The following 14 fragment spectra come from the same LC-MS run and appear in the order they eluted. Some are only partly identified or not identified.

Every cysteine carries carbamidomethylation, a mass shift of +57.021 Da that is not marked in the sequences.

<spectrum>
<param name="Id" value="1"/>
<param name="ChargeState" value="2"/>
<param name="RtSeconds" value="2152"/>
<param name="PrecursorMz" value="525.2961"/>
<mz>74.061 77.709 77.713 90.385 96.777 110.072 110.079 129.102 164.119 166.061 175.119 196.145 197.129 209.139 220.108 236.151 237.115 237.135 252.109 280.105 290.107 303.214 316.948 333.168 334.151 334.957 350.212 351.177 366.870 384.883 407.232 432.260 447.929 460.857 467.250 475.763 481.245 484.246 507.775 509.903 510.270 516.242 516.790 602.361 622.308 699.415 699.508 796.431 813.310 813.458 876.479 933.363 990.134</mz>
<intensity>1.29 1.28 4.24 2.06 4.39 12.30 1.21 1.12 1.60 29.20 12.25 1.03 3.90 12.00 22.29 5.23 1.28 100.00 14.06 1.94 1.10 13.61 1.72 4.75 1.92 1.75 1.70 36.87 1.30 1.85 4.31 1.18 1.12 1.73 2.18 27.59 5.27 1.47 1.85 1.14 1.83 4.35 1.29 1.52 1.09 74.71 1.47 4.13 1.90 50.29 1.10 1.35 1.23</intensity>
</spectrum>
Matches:
- VHNPAVEKR 0.99
Share of listed intensity explained: 76% | From protein: 5-methyltetrahydropteroyltriglutamate--homocysteine methyltransferase (metE, Q8X8L5)
Fragment matches:
175.119 → y1
303.214 → y2
432.260 → y3
602.361 → y5
699.415 → y6
350.212 → y6++
813.458 → y7
407.232 → y7++
475.763 → y8++
237.135 → b2
351.177 → b3
796.431 → y7-NH3
467.250 → y8-NH3++
333.168 → b3-H2O
334.151 → b3-NH3
209.139 → a2
252.109 → int(HN)
110.072 → immonium H

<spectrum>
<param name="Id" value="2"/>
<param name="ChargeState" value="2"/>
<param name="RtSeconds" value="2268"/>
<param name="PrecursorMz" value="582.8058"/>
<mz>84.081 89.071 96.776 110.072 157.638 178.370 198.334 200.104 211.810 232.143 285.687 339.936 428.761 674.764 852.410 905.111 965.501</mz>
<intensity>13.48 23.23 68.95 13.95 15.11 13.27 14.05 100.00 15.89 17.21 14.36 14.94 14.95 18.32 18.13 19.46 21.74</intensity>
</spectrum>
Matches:
- AQLGSNSTMKK 0.60
- another sequence or form 0.40
Fragment matches:
852.410 → y8
965.501 → y9
200.104 → b2
84.081 → immonium K-NH3

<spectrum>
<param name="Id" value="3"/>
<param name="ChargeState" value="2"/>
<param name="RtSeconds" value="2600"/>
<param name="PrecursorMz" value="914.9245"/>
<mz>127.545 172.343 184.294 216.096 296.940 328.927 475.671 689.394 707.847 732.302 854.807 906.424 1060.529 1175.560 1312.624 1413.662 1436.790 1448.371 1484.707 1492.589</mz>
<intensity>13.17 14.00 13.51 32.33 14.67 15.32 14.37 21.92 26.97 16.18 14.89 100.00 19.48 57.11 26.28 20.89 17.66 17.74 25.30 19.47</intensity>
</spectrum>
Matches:
- NTEATHDQNEALTTGAR 0.90
Share of listed intensity explained: 61% | From protein: Cytoskeleton protein RodZ (rodZ, Q7ABM8)
Fragment matches:
689.394 → y7
1060.529 → y10
1175.560 → y11
1312.624 → y12
1413.662 → y13
1484.707 → y14
216.096 → b2
906.424 → precursor-NH3++

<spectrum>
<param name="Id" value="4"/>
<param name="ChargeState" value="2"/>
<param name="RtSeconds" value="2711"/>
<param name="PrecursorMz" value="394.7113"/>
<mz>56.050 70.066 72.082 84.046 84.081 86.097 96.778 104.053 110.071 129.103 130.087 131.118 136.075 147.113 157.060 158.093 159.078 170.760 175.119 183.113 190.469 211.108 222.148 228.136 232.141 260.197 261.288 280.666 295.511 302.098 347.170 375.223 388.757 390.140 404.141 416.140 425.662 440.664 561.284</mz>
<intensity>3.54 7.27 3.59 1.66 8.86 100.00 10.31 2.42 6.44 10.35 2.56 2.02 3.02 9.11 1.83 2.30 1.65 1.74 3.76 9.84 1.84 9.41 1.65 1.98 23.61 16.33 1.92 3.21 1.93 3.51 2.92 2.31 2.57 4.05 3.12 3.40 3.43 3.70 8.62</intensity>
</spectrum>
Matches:
- LNGEDLK 0.85
- another sequence or form 0.15
Share of listed intensity explained: 61%
Fragment matches:
147.113 → y1
260.197 → y2
375.223 → y3
561.284 → y5
228.136 → b2
129.103 → y1-H2O
130.087 → y1-NH3
211.108 → b2-NH3
302.098 → int(GED)
416.140 → int(NGED)
84.046 → immonium E-H2O
84.081 → immonium K-NH3
86.097 → immonium L/I

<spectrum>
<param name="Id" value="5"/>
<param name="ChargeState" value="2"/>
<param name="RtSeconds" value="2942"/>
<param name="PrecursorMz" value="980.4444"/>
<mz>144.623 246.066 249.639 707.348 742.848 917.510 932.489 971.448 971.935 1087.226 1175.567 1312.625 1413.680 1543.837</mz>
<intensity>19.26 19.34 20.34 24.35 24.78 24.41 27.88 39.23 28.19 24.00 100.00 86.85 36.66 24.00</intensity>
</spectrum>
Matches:
- MNTEATHDQNEALTTGAR 0.90
Share of listed intensity explained: 74% | From protein: Cytoskeleton protein RodZ (rodZ, Q7ABM8)
Fragment matches:
932.489 → y9
1175.567 → y11
1312.625 → y12
1413.680 → y13
707.348 → y13++
742.848 → y14++
971.448 → precursor-H2O++
971.935 → precursor-NH3++

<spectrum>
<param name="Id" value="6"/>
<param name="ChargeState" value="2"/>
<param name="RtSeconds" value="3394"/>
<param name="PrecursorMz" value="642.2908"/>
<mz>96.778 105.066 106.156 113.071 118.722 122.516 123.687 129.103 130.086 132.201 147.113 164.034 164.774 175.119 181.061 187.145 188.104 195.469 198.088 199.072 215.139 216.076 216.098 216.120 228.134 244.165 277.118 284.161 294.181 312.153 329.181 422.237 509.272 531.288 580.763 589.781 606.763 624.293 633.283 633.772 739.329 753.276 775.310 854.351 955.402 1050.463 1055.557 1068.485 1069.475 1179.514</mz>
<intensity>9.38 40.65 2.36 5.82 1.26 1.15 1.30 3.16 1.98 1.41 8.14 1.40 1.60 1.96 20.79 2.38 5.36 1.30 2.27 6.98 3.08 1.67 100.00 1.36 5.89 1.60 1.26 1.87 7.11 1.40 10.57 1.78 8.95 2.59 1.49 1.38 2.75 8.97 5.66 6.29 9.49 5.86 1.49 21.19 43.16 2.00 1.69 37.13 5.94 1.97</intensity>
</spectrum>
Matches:
- SQLTDDDSQFK 0.99
Share of listed intensity explained: 70% | From protein: Putative glycosyltransferase WbbK (wbbK, P37751)
Fragment matches:
147.113 → y1
294.181 → y2
422.237 → y3
509.272 → y4
624.293 → y5
739.329 → y6
854.351 → y7
955.402 → y8
1068.485 → y9
216.098 → b2
329.181 → b3
775.310 → b7
129.103 → y1-H2O
130.086 → y1-NH3
1179.514 → y10-NH3
198.088 → b2-H2O
199.072 → b2-NH3
312.153 → b3-NH3
188.104 → a2
633.283 → precursor-H2O++
633.772 → precursor-NH3++
187.145 → int(LT-CO)
215.139 → int(LT)

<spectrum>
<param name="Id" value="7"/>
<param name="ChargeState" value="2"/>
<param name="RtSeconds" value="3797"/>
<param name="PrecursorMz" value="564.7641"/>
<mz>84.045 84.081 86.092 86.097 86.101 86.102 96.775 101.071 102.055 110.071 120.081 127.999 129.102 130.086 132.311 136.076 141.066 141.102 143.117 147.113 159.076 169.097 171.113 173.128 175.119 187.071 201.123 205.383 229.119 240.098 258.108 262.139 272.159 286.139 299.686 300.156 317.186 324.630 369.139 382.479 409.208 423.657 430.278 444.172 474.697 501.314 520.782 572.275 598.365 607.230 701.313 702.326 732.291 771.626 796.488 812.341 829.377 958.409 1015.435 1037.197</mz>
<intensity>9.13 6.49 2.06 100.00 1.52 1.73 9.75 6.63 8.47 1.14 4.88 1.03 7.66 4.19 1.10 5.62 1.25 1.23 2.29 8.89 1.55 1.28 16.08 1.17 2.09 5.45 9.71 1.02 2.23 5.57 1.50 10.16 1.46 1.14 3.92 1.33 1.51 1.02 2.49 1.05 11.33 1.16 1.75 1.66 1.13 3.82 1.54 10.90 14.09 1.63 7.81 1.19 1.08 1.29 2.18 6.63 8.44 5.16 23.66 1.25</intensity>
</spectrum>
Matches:
- IGEQEYFDK 0.99
Share of listed intensity explained: 78% | From protein: Ketol-acid reductoisomerase (NADP(+)) (ilvC, P58256)
Fragment matches:
147.113 → y1
262.139 → y2
409.208 → y3
572.275 → y4
701.313 → y5
829.377 → y6
958.409 → y7
1015.435 → y8
171.113 → b2
300.156 → b3
129.102 → y1-H2O
130.086 → y1-NH3
812.341 → y6-NH3
143.117 → a2
272.159 → a3
159.076 → int(GE-CO)
187.071 → int(GE)
240.098 → int(EQ-H2O)
258.108 → int(EQ)
444.172 → int(GEQE)
84.045 → immonium E-H2O
84.081 → immonium K-NH3
86.097 → immonium L/I
101.071 → immonium Q
102.055 → immonium E
120.081 → immonium F
136.076 → immonium Y

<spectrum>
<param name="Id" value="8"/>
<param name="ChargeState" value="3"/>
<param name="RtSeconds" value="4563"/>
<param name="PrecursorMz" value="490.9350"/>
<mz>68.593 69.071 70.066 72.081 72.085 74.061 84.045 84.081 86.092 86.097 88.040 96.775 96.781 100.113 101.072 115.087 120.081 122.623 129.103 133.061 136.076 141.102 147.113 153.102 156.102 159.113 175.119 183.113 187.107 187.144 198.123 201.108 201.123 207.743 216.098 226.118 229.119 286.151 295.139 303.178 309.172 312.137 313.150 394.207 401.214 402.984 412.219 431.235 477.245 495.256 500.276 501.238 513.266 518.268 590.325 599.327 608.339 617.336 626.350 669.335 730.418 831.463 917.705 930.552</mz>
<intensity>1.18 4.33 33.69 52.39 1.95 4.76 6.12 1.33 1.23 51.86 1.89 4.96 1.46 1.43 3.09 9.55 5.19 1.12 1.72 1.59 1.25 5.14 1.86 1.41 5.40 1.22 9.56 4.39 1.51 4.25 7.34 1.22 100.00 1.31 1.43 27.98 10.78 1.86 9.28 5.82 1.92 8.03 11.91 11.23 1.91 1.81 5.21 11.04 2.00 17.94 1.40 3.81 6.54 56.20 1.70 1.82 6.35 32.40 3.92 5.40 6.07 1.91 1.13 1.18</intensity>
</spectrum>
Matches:
- DIPQSVTIVSQQR 0.99
Share of listed intensity explained: 80% | From protein: Hydroxamate siderophore receptor FhuE (fhuE, P16869)
Fragment matches:
175.119 → y1
303.178 → y2
431.235 → y3
518.268 → y4
617.336 → y5
309.172 → y5++
730.418 → y6
831.463 → y7
229.119 → b2
286.151 → y2-NH3
501.238 → y4-NH3
599.327 → y5-H2O
500.276 → y9-H2O++
88.040 → a1
201.123 → a2
159.113 → int(SV-CO)
187.107 → int(SV)
198.123 → int(PQ-CO)
216.098 → int(QS)
226.118 → int(PQ)
295.139 → int(PQS-H2O)
313.150 → int(PQS)
412.219 → int(PQSV)
513.266 → int(PQSVT)
626.350 → int(PQSVTI)
70.066 → immonium P
72.081 → immonium V
74.061 → immonium T
84.045 → immonium Q-NH3
86.097 → immonium L/I
101.072 → immonium Q

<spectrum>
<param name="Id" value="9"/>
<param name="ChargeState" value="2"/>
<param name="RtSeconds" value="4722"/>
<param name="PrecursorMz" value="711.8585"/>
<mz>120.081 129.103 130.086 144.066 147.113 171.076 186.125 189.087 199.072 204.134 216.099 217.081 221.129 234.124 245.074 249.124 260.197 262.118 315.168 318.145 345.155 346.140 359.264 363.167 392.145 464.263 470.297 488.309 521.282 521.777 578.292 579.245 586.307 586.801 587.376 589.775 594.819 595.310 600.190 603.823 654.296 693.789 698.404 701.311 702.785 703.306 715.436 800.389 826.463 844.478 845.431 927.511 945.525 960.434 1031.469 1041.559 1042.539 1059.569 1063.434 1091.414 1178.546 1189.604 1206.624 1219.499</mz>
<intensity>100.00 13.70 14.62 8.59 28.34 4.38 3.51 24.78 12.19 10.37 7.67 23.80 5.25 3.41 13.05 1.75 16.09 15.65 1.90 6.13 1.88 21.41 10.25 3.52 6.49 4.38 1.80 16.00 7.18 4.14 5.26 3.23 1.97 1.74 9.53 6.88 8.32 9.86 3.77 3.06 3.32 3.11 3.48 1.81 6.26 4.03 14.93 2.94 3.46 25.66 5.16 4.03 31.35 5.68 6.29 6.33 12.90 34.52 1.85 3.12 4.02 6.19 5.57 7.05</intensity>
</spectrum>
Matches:
- DTFNTEQVEVIK 0.99
Share of listed intensity explained: 79% | From protein: Catecholate siderophore receptor Fiu (fiu, Q8X7W7)
Fragment matches:
147.113 → y1
260.197 → y2
359.264 → y3
488.309 → y4
587.376 → y5
715.436 → y6
844.478 → y7
945.525 → y8
1059.569 → y9
603.823 → y10++
217.081 → b2
579.245 → b5
129.103 → y1-H2O
130.086 → y1-NH3
470.297 → y4-H2O
698.404 → y6-NH3
826.463 → y7-H2O
927.511 → y8-H2O
464.263 → y8-H2O++
1041.559 → y9-H2O
1042.539 → y9-NH3
521.282 → y9-H2O++
521.777 → y9-NH3++
1189.604 → y10-NH3
594.819 → y10-H2O++
595.310 → y10-NH3++
199.072 → b2-H2O
346.140 → b3-H2O
189.087 → a2
216.099 → int(NT)
221.129 → int(TF-CO)
234.124 → int(FN-CO)
249.124 → int(TF)
262.118 → int(FN)
345.155 → int(TFN-H2O)
363.167 → int(TFN)
120.081 → immonium F

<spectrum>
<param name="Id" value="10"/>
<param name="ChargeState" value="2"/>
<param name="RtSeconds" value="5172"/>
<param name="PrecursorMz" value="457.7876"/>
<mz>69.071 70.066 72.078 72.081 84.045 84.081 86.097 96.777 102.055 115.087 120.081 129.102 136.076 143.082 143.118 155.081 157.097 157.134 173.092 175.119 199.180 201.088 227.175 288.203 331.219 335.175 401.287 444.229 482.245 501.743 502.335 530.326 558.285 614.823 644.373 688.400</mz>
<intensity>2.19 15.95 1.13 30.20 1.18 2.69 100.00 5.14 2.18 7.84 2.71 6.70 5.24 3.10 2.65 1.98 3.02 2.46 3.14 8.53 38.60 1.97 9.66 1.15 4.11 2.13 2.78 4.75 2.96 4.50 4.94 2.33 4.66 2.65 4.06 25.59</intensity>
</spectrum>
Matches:
- LLGETLLR 0.99
Share of listed intensity explained: 60% | From protein: Leucine-responsive regulatory protein (lrp, P0ACJ2)
Fragment matches:
175.119 → y1
288.203 → y2
401.287 → y3
502.335 → y4
688.400 → y6
227.175 → b2
199.180 → a2
84.045 → immonium E-H2O
86.097 → immonium L/I
102.055 → immonium E

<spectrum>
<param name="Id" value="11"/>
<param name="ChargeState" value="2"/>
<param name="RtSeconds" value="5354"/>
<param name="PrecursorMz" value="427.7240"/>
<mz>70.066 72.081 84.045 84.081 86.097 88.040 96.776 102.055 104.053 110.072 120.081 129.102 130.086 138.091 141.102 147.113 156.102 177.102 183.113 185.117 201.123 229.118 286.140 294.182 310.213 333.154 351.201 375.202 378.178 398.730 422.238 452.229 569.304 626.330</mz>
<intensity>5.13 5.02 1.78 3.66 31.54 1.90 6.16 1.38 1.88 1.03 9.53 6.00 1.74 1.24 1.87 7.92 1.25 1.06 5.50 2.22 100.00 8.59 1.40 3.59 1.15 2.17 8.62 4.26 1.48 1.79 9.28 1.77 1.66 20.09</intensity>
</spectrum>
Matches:
- DLGFAGFK 0.99
Share of listed intensity explained: 83% | From protein: Glucans biosynthesis protein G (mdoG, P67556)
Fragment matches:
147.113 → y1
294.182 → y2
351.201 → y3
422.238 → y4
569.304 → y5
626.330 → y6
229.118 → b2
286.140 → b3
129.102 → y1-H2O
130.086 → y1-NH3
88.040 → a1
201.123 → a2
333.154 → int(GFAG)
84.081 → immonium K-NH3
86.097 → immonium L/I
120.081 → immonium F

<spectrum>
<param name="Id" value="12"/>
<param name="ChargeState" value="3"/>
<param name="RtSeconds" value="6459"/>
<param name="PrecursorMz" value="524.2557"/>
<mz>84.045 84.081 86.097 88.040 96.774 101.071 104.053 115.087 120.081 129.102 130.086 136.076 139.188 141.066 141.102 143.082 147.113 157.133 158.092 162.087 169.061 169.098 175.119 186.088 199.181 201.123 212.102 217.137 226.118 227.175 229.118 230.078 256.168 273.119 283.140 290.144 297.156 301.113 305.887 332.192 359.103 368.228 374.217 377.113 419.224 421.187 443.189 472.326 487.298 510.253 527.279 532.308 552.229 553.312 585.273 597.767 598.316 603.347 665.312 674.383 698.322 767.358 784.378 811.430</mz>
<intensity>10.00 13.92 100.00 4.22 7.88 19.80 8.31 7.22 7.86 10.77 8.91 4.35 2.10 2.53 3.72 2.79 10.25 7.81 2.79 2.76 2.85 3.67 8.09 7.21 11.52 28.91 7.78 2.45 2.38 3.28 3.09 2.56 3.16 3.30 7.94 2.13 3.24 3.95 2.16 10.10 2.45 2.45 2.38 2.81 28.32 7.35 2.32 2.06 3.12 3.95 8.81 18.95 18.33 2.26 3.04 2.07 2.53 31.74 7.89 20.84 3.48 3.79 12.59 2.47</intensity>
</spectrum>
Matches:
- GPQLPAPNMLMMDR 0.90
Share of listed intensity explained: 36% | From protein: 3-hydroxydecanoyl-[acyl-carrier-protein] dehydratase (fabA, P0A6Q4)
Fragment matches:
175.119 → y1
290.144 → y2
421.187 → y3
552.229 → y4
665.312 → y5
283.140 → b3
158.092 → y1-NH3
273.119 → y2-NH3
84.045 → immonium Q-NH3
86.097 → immonium L/I
88.040 → immonium D
101.071 → immonium Q
104.053 → immonium M

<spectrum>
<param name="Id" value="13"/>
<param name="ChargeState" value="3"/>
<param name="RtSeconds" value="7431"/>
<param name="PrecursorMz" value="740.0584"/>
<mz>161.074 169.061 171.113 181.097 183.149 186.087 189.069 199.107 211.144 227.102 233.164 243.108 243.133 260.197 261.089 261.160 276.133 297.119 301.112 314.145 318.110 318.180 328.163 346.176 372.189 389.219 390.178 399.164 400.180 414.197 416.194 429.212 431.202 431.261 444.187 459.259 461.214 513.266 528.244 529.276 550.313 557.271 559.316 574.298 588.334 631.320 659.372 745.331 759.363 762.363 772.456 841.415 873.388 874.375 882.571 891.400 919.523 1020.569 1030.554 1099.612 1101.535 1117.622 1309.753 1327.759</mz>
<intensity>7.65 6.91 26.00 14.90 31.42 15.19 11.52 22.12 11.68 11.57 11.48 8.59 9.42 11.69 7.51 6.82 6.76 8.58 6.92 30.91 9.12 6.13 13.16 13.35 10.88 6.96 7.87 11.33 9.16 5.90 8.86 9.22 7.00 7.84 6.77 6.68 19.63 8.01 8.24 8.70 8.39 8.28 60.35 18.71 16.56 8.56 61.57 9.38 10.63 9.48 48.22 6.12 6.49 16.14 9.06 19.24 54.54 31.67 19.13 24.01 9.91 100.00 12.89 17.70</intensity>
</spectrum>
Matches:
- ANQFLGMEPLPTFIANDVIK 0.99
Share of listed intensity explained: 87% | From protein: NADPH:quinone oxidoreductase MdaB (mdaB, P0AEY7)
Fragment matches:
260.197 → y2
588.334 → y5
659.372 → y6
772.456 → y7
919.523 → y8
1020.569 → y9
1117.622 → y10
559.316 → y10++
1327.759 → y12
186.087 → b2
314.145 → b3
461.214 → b4
574.298 → b5
631.320 → b6
762.363 → b7
891.400 → b8
1101.535 → b10
1099.612 → y10-H2O
550.313 → y10-H2O++
1309.753 → y12-H2O
169.061 → b2-NH3
297.119 → b3-NH3
444.187 → b4-NH3
557.271 → b5-NH3
745.331 → b7-NH3
873.388 → b8-H2O
874.375 → b8-NH3
161.074 → int(GM-CO)
171.113 → int(LG)
181.097 → int(PT-H2O)
183.149 → int(PL-CO)
189.069 → int(GM)
199.107 → int(PT)
211.144 → int(PL)
227.102 → int(EP)
233.164 → int(FL-CO)
243.108 → int(NQ)
261.089 → int(ME)
261.160 → int(FL)
276.133 → int(QF)
301.112 → int(AND)
318.110 → int(GME)
318.180 → int(FLG)
328.163 → int(PTF-H2O)
346.176 → int(PTF)
389.219 → int(QFL)
390.178 → int(NQF)
400.180 → int(ANDV)
414.197 → int(IAND)
459.259 → int(LPTF)

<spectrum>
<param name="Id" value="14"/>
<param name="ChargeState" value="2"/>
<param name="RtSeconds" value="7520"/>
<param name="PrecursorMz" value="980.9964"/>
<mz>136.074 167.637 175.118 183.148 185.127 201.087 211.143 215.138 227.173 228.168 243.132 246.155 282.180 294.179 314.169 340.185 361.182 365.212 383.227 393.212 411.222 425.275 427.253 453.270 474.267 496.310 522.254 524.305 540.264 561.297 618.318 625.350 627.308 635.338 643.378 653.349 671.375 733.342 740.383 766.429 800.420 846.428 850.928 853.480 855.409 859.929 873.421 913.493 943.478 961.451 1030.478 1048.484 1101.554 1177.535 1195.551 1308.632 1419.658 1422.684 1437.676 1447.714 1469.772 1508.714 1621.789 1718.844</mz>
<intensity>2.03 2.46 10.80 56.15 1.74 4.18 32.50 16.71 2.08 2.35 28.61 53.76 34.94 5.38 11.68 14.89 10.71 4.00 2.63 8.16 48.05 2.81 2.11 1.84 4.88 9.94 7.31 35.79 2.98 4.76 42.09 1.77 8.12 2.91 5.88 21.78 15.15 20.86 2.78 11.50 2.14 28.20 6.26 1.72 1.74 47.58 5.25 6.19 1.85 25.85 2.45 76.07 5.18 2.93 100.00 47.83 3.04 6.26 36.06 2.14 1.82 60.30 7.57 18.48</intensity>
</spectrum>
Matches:
- IEPIAELFSDLDGSIDAR 0.99
Share of listed intensity explained: 92% | From protein: Iron uptake system component EfeO (efeO, Q8XAS6)
Fragment matches:
175.118 → y1
246.155 → y2
361.182 → y3
474.267 → y4
561.297 → y5
618.318 → y6
733.342 → y7
846.428 → y8
961.451 → y9
1048.484 → y10
1195.551 → y11
1308.632 → y12
1437.676 → y13
1508.714 → y14
1621.789 → y15
1718.844 → y16
859.929 → y16++
243.132 → b2
340.185 → b3
453.270 → b4
524.305 → b5
653.349 → b6
766.429 → b7
913.493 → b8
1030.478 → y10-H2O
1177.535 → y11-H2O
1419.658 → y13-H2O
850.928 → y16-H2O++
635.338 → b6-H2O
215.138 → a2
425.275 → a4
496.310 → a5
625.350 → a6
183.148 → int(PI-CO)
185.127 → int(IA)
201.087 → int(AE)
211.143 → int(PI)
282.180 → int(PIA)
314.169 → int(IAE)
411.222 → int(EPIA)
427.253 → int(IAEL)
671.375 → int(PIAELF)

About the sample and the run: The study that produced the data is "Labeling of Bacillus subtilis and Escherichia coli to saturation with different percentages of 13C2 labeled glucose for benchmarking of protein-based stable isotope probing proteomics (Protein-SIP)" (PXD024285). The study's record names Escherichia coli and Bacillus subtilis subsp. subtilis 6051-HGW. Digestion protease: trypsin. For these measurements the instrument was Q Exactive Plus and fragmentation was done by HCD.